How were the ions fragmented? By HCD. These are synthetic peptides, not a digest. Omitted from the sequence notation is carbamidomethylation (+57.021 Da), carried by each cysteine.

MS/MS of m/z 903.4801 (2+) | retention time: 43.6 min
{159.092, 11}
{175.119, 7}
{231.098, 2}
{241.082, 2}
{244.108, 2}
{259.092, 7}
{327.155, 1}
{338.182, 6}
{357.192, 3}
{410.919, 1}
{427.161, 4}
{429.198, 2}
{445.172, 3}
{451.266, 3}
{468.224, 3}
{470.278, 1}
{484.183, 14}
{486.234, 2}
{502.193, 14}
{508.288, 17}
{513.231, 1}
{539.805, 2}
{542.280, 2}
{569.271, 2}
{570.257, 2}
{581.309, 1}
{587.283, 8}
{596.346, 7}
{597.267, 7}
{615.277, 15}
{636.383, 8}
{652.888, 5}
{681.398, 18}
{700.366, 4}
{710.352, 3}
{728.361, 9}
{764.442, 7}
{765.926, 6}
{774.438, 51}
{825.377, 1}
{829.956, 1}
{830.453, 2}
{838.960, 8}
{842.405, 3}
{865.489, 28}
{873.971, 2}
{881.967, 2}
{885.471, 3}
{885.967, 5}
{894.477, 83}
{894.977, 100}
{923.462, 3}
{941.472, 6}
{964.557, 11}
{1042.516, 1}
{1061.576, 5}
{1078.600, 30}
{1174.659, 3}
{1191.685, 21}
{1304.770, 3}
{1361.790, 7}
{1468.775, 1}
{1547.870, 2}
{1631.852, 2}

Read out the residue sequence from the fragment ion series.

The 2+ precursor ion, m/z 903.4801, has neutral mass 1804.946 Da.

The y series is read from the C-terminus and starts from water plus a proton (19.018):
y1 175.119: +156.101 = R
y2 338.182: +163.063 = Y
y3 451.266: +113.084 = L/I
y4 508.288: +57.022 = G
y5 636.383: +128.095 = K
y6 764.442: +128.059 = Q
y7 865.489: +101.047 = T
y8 964.557: +99.068 = V
y9 1078.600: +114.043 = N
y10 1191.685: +113.085 = L/I
y11 1304.770: +113.085 = L/I
y12 1361.790: +57.020 = G
y13 1547.870: +186.080 = W
Step from the last y ion to MH+: 258.08 = a mass that would fit E + E

b series, read from the N-terminus, starting from a proton (1.007):
b2 259.092: +258.085 = a mass that would fit E + E
b3 445.172: +186.080 = W
b4 502.193: +57.021 = G
b5 615.277: +113.084 = L/I
b6 728.361: +113.084 = L/I
b7 842.405: +114.044 = N
b8 941.472: +99.067 = V
b9 1042.516: +101.044 = T
b 1468.775: +426.259 = a gap, left open
b 1631.852: +163.077 = Y
From: last b ion; to: whole peptide (MH+ - H2O); difference: 156.09 = R

Combined: <258.085>WGLLNVTQKGLYR. These steps give only the mass of each gap. I and L are not distinguished.

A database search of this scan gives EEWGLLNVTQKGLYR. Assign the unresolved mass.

- EE: calculated 258.085, observed 258.085
Its calculated mass is 1804.947 Da, and the precursor gives 1804.946.

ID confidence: very high
Peak annotations: 175.12 y1, 338.18 y2, 451.27 y3, 508.29 y4, 636.38 y5, 764.44 y6, 865.49 y7, 964.56 y8, 1078.60 y9, 539.81 y9++, 1191.69 y10, 596.35 y10++, 1304.77 y11, 652.89 y11++, 1361.79 y12, 681.40 y12++, 1547.87 y13, 774.44 y13++, 838.96 y14++, 259.09 b2, 445.17 b3, 502.19 b4, 615.28 b5, 728.36 b6, 842.41 b7, 941.47 b8, 1042.52 b9, 1468.78 b13, 1631.85 b14, 1061.58 y9-NH3, 1174.66 y10-NH3, 765.93 y13-NH3++, 829.96 y14-H2O++, 830.45 y14-NH3++, 241.08 b2-H2O, 427.16 b3-H2O, 484.18 b4-H2O, 597.27 b5-H2O, 710.35 b6-H2O, 825.38 b7-NH3, 923.46 b8-H2O, 231.10 a2, 587.28 a5, 700.37 a6, 894.48 prec-H2O++, 244.11 int(WG), 357.19 int(WGL), 470.28 int(WGLL), 486.23 int(EWGL), 159.09 Imm-W, 894.98 prec-H2O++ iso1